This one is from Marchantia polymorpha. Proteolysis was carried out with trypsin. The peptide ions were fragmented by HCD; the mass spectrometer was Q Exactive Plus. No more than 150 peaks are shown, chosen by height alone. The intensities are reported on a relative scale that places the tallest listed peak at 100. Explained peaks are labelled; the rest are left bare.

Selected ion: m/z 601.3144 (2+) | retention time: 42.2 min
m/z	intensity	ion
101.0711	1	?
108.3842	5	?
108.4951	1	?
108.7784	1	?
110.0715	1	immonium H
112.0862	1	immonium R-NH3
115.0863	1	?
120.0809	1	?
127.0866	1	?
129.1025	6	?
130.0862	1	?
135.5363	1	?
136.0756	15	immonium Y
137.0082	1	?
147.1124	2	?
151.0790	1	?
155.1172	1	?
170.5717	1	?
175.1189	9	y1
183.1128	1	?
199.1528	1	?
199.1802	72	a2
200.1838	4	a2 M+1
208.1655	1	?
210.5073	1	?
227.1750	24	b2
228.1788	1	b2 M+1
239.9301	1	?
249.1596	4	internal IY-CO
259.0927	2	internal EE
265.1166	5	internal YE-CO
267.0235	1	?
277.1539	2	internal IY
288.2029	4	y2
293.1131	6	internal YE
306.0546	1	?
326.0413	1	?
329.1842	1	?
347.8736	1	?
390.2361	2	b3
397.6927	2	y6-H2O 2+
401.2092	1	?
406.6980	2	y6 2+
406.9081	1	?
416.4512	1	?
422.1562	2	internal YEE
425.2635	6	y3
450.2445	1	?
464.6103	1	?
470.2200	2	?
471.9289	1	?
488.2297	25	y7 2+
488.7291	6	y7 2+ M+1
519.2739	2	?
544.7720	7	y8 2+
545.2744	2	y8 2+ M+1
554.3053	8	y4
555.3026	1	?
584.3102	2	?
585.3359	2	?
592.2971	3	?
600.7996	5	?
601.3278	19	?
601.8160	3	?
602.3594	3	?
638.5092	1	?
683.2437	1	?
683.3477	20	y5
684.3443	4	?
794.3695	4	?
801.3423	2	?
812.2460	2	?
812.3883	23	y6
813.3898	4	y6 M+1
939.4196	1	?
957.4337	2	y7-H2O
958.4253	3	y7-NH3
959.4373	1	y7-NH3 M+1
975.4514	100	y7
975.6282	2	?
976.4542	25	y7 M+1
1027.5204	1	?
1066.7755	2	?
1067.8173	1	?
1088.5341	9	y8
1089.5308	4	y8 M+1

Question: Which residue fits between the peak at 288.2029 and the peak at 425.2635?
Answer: The spacing of 137.0606 matches histidine (H), whose residue mass is 137.0589.

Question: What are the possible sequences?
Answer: IIYEEEHLR [99%]